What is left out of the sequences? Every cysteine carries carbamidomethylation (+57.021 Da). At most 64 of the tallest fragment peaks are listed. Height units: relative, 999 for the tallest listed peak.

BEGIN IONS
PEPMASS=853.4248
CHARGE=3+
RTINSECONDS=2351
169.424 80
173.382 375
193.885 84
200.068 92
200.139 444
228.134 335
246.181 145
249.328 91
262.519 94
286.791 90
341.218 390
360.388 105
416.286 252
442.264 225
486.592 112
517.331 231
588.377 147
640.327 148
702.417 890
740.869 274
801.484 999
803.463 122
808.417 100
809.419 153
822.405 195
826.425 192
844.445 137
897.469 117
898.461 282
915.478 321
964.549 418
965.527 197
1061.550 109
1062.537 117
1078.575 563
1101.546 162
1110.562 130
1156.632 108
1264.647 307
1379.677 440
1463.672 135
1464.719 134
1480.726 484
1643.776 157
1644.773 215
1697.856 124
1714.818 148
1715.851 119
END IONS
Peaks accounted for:
ion	m/z
y2 +VK	246.181
y4 +GL	416.286
y5 +T	517.331
y6 +A	588.377
y7 +N	702.417
y8 +V	801.484
y9 +Y	964.549
y10 +N	1078.575
y12 +GQ[Deamidated]	1264.647
y13 +N[Deamidated]	1379.677
y14 +T	1480.726
y14^2+	740.869
y15 +Y	1643.776
y15^2+	822.405
y16 +A	1714.818
b2 +NL	228.134
b3 +L	341.218
b4 +T	442.264
b8	844.445
b9 +A	915.478
y10-17	1061.550
b6-18	640.327
b8-18	826.425
b9-18	897.469
b9-17	898.461
b14-17	1463.672
a2	200.139
y15 isotope	1644.773
Top hit: NLLTSESVAYTN[Deamidated]GQ[Deamidated]NYVNATGLVK (prob. 90%) / NLLTSESVAYTN[Deamidated]GQN[Deamidated]YVNATGLVK (prob. 10%)
Too few site-determining ions to place the modification firmly.
Molecular formula: C111H176N28O41
Precursor mass error: -0.9 ppm
Matched intensity: 77%
Measured neutral mass: 2557.253 Da
Order taken from the database: N1-L2, S5-V8, G13-Q14, G21-L22, V23-K24

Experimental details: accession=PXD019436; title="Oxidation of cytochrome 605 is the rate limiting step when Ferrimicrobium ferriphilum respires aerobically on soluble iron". Origin (species): Ferrimicrobium acidiphilum DSM 19497. Conditions of this sample: strain: DSM 19497; material: cells. Digested with trypsin. MS2 spectra: HCD, acquired on Orbitrap Fusion.